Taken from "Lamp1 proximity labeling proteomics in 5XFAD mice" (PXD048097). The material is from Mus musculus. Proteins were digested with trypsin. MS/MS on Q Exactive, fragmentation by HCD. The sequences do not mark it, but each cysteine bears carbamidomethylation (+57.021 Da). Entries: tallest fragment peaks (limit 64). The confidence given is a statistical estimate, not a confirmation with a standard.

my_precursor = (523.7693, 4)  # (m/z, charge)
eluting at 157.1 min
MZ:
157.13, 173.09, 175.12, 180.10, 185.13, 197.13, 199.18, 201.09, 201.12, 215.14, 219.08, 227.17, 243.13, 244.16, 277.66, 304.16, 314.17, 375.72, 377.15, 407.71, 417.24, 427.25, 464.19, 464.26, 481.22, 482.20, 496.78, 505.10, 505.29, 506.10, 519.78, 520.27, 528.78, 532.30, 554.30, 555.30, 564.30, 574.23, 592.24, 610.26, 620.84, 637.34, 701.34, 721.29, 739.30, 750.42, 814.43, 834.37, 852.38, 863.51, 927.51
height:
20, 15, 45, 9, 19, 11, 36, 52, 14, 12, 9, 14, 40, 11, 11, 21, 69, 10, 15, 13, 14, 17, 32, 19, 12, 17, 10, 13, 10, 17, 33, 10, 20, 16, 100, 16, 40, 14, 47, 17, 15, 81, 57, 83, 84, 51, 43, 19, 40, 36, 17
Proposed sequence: EQHSQELLAELLM[Oxidation]HLER
Chance of being right: 99%
Modified residues: oxidation on M13
Calculated mass: 2091.0419 Da
Precursor error: +3.0 ppm
Bond coverage: 13 of 16
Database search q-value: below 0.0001
Protein match: FAST kinase domain-containing protein 4 (Tbrg4, Q91YM4)
Protein's organism: Mus musculus
Measured neutral mass: 2091.048 Da
Marked peaks: y1 (175.12), y2 (304.16), y3 (417.24), y4 (554.30), y4^2+ (277.66), y5 (701.34), y6 (814.43), y6^2+ (407.71), y7 (927.51), y7^2+ (464.26), y8^2+ (528.78), y9^2+ (564.30), y10^2+ (620.84), b4 (482.20), b5 (610.26), b6 (739.30), b7 (852.38), y5-CH4SO (637.34), y6-CH4SO (750.42), y6-CH4SO^2+ (375.72), y8-H2O^2+ (519.78), y8-NH3^2+ (520.27), y9-CH4SO^2+ (532.30), y9-H2O^2+ (555.30), b3-H2O (377.15), b4-H2O (464.19), b5-H2O (592.24), b6-H2O (721.29), b7-H2O (834.37), int. LA-CO (157.13), int. AE-CO (173.09), int. LA (185.13), int. LL-CO (199.18), int. AE (201.09), int. EL-CO (215.14), int. LL (227.17), int. EL (243.13), int. LAE (314.17), int. ELLA (427.25), int. QHSQ (481.22)